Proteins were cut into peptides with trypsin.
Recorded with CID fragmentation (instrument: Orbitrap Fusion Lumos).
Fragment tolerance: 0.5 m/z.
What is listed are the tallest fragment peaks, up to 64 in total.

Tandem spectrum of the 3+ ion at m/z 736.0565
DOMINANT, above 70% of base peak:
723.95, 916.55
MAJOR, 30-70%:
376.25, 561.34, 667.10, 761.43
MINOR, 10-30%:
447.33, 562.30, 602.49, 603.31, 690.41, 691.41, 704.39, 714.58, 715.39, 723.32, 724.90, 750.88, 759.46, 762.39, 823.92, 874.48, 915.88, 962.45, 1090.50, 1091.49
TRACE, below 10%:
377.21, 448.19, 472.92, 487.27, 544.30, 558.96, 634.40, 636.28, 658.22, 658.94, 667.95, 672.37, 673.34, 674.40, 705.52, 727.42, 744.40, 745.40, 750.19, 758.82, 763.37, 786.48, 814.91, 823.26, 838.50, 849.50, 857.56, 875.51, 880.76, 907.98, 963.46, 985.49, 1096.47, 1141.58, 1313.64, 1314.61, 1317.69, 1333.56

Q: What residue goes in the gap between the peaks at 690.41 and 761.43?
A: The gap amounts to 71.02; the matching residue is alanine (A) at residue mass 71.04.

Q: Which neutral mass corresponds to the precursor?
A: A neutral mass of 2205.148 Da follows from (m/z − 1.00728) × 3.

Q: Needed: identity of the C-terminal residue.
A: Residue: lysine (K).

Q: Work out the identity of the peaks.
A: 376.25 = y1, 377.21 = y1 isotope, 447.33 = y2, 448.19 = y2 isotope, 544.30 = y3-NH3, 558.96 = y8++, 561.34 = y3, 562.30 = y3 isotope, 667.10 = b10++, 672.37 = y4-H2O, 673.34 = y4-NH3, 674.40 = y4-NH3 isotope, 690.41 = y4, 691.41 = y4 isotope, 714.58 = b11-H2O++ or y11-NH3++, 723.32 = b11++ or y11++, 744.40 = y5-NH3 or b5-H2O, 758.82 = b12++, 761.43 = y5, 849.50 = b6, 857.56 = y6-NH3, 874.48 = y6, 875.51 = y6 isotope, 962.45 = b7, 985.49 = y7-NH3, 1090.50 = b8, 1314.61 = b10-H2O

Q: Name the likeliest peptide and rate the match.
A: (tmt)-EGSVC(cam)SLQNQLAENAK(tmt)
Reliability: 0.99

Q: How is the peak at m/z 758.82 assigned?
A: The peak at m/z 758.82 is b12++: the first 12 residues (EGSVCSLQNQLA), charge 2+.

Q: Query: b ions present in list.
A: b6, b7, b8, b10 and b12.